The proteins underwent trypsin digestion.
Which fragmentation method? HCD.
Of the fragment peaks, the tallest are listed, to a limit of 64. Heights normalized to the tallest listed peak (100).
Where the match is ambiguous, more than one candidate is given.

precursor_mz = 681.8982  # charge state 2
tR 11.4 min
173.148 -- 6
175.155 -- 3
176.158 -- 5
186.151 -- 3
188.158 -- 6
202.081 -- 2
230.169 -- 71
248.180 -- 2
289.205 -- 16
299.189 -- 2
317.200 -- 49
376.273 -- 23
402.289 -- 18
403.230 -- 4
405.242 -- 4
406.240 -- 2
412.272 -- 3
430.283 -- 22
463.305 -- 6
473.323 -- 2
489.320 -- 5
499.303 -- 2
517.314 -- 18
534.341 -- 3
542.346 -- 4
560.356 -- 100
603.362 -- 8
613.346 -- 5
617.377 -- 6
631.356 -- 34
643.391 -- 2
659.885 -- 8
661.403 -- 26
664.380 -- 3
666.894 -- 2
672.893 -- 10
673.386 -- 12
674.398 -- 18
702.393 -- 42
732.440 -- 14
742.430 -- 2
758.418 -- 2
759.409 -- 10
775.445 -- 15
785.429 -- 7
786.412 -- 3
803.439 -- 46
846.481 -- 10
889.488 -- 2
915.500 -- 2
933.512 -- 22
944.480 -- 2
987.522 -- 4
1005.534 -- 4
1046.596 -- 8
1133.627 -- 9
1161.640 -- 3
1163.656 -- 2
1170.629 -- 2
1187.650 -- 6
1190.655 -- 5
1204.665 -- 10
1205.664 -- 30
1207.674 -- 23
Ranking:
* [+229.1629]-SISNATPSK[+229.1629] (0.99)
Chemical formula: C53[13C]8H105N13[15N]2O19
Calculated monoisotopic mass: 1361.7920 Da
Error: -7.5 ppm
Bond coverage: 8 of 8
Measured neutral mass: 1361.782 Da
Fragment annotation: y3 at 560.356, cleaved tag at 230.169, b1 at 317.200, b6 at 803.439, b5 at 702.393, b4 at 631.356, y4 at 661.403, y1 at 376.273, y7 at 933.512, b2 at 430.283, b3 at 517.314, a2 at 402.289, a5 at 674.398, a1 at 289.205, a6 at 775.445, y5 at 732.440, precursor-NH3++ at 673.386, precursor-H2O++ at 672.893, y6 at 846.481, a4 at 603.362, y8 at 1046.596, b6-H2O at 785.429, y2 at 463.305, b4-H2O at 613.346, a3 at 489.320, y3-H2O at 542.346, b8 at 987.522, b2-H2O at 412.272, b6-NH3 at 786.412, y4-H2O at 643.391, y7-H2O at 915.500, SN internal at 202.081, b3-H2O at 499.303